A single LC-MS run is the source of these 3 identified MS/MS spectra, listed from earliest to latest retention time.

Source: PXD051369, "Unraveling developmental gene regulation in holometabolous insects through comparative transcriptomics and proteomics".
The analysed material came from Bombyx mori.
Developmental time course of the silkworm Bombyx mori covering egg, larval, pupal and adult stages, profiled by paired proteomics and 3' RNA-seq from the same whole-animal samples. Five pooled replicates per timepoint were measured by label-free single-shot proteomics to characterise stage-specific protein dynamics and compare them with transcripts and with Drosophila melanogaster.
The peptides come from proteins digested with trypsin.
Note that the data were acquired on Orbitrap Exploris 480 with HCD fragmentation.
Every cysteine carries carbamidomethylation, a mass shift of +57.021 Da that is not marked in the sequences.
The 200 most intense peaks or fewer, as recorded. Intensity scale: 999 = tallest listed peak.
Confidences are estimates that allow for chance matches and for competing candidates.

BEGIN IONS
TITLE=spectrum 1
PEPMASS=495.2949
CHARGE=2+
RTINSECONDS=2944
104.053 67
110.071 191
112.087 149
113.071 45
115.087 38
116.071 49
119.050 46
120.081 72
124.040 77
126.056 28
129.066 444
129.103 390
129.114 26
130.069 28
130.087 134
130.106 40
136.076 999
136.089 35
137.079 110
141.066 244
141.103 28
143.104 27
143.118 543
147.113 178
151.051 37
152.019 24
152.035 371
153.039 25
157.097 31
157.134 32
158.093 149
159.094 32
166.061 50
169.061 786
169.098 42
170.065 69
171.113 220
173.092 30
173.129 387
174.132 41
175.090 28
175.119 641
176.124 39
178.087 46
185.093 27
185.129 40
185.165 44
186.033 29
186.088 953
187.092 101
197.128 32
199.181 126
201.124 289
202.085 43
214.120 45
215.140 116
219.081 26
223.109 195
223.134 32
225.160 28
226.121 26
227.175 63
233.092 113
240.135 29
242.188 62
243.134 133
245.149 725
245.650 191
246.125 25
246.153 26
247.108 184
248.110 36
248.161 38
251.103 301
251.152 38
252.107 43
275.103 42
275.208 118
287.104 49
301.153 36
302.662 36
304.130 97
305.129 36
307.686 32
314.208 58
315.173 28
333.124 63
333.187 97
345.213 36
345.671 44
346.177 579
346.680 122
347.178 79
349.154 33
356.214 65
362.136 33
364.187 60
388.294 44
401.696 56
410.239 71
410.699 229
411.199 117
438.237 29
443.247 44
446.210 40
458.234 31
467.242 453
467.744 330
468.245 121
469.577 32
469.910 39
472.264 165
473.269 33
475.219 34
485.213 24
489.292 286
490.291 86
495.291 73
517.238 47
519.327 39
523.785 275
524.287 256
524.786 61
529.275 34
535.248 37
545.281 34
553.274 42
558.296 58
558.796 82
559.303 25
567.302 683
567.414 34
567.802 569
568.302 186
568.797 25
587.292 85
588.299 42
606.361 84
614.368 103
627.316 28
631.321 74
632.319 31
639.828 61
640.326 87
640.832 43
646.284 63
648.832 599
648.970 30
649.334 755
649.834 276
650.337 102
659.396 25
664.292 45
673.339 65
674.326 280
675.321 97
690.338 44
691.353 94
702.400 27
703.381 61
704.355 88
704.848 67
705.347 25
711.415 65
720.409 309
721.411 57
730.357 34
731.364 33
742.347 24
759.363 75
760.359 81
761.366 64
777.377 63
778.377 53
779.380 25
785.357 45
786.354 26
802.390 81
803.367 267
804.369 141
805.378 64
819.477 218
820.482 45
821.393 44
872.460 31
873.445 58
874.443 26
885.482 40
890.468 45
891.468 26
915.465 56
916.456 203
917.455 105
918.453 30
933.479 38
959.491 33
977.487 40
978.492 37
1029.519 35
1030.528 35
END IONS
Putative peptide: GLVNSMLKK
Match probability: 0.90
Peak identities:
  143.118 a2+
  129.103 y1-H2O+
  720.409 y6+
  171.113 b2+
  819.477 y7+
  147.113 y1+
  130.087 y1-NH3+
  275.208 y2+
  606.361 y5+
  495.291 p++
  410.239 y7++
  104.053 immonium M
  242.188 a3+
  703.381 y6-NH3+
  721.411 y6+ isotope
  820.482 y7+ isotope
  388.294 y3+
  519.327 y4+
  702.400 y6-H2O+
Probably mixed in: GQYSLLESDGTRR, charge 3, m/z 494.58; its peaks: y1+ 175.119, b2+ 186.088, b3+ 349.154, y4+ 489.292, y6+ 691.353, y8+ 933.479

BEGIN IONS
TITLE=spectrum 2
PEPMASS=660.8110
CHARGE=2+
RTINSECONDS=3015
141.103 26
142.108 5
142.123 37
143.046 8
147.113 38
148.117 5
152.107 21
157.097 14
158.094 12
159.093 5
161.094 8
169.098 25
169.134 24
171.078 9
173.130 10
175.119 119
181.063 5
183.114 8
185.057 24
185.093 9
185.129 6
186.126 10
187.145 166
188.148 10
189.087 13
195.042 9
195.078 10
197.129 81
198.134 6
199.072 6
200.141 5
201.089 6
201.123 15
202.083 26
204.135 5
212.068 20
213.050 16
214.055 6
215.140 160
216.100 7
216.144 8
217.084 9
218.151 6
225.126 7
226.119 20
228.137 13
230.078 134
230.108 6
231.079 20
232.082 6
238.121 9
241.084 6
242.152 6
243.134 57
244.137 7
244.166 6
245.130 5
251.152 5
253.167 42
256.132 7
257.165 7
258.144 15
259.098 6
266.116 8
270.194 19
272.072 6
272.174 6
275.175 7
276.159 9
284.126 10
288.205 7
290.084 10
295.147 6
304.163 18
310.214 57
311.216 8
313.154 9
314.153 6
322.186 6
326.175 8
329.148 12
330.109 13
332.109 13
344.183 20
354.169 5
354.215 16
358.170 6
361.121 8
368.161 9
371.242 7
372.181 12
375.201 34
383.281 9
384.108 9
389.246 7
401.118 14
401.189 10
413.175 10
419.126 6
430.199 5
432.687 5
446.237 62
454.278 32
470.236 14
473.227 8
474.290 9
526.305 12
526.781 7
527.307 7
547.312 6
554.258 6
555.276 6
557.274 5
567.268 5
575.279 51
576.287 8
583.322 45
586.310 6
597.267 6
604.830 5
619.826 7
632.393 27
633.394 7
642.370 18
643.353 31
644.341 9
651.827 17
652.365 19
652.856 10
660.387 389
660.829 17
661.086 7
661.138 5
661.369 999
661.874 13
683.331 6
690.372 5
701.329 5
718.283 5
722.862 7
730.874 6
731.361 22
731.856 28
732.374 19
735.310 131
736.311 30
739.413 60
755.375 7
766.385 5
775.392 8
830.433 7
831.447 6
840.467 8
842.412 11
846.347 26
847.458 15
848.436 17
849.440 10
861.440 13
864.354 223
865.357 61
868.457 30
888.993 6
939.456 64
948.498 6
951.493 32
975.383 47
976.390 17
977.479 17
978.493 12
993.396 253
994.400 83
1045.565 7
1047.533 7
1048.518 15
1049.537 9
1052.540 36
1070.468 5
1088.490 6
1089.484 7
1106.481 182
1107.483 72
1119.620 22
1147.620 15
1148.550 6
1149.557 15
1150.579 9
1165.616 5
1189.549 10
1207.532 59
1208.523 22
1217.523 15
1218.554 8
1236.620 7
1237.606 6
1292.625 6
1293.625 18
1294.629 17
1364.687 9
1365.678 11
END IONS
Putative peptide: LTLEECEAAER
Match probability: 0.99
Peak identities:
  993.396 y8+
  864.354 y7+
  1106.481 y9+
  187.145 a2+
  215.140 b2+
  735.310 y6+
  175.119 y1+
  994.400 y8+ isotope
  197.129 b2-H2O+
  1107.483 y9+ isotope
  446.237 y4+
  865.357 y7+ isotope
  1207.532 y10+
  243.134 internal LE
  310.214 b3-H2O+
  575.279 y5+
  975.383 y8-H2O+
  375.201 y3+
  736.311 y6+ isotope
  846.347 y7-H2O+
  344.183 internal TLE
  304.163 y2+
  976.390 y8-H2O+ isotope
  158.094 y1-NH3+
  188.148 a2+ isotope
  368.161 y6++
  361.121 internal CEA
  216.144 b2+ isotope
  576.287 y5+ isotope
  311.216 b3-H2O+ isotope
  473.227 internal TLEE
  225.126 internal LE-H2O
  244.137 internal LE isotope
  419.126 internal EEC
  201.089 internal EA
  586.310 b5+
  358.170 y3-NH3+
  198.134 b2-H2O+ isotope
  718.283 y6-NH3+
  557.274 y5-H2O+

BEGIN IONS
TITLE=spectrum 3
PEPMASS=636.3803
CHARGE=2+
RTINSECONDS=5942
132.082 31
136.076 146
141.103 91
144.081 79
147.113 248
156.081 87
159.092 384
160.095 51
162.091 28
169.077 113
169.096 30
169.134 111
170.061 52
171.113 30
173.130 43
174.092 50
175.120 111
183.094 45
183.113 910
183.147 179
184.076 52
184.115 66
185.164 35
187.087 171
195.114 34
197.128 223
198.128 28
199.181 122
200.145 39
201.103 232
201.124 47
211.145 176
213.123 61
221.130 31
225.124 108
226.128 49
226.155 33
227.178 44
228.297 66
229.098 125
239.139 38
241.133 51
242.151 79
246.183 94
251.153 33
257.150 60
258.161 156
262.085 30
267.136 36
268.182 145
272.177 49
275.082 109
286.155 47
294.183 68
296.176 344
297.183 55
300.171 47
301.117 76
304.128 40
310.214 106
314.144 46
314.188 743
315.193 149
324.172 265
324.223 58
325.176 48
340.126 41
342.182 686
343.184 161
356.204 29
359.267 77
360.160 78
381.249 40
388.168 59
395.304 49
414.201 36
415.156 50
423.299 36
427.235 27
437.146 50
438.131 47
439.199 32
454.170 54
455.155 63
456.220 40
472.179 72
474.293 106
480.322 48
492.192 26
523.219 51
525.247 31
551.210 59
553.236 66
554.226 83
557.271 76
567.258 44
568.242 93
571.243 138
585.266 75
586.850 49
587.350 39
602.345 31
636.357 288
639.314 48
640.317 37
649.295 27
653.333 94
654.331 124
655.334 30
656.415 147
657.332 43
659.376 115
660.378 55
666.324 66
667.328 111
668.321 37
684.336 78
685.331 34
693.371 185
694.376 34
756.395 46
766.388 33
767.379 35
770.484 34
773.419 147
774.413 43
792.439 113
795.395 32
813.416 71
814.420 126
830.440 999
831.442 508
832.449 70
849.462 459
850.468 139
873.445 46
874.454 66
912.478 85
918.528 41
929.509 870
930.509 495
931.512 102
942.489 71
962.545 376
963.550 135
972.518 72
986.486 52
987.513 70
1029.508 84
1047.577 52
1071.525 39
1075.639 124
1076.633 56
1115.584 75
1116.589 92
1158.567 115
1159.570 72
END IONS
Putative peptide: VPIIGVGGVFTGR
Match probability: 0.90
Peak identities:
  849.462 y9+
  962.545 y10+
  197.128 b2+
  693.371 y7+
  850.468 y9+ isotope
  963.550 y10+ isotope
  1075.639 y11+
  792.439 y8+
  169.134 a2+
  175.120 y1+
  310.214 b3+
  1076.633 y11+ isotope
  586.850 y12++
  395.304 a4+
  480.322 b5+
  587.350 y12++ isotope
  423.299 b4+
  694.376 y7+ isotope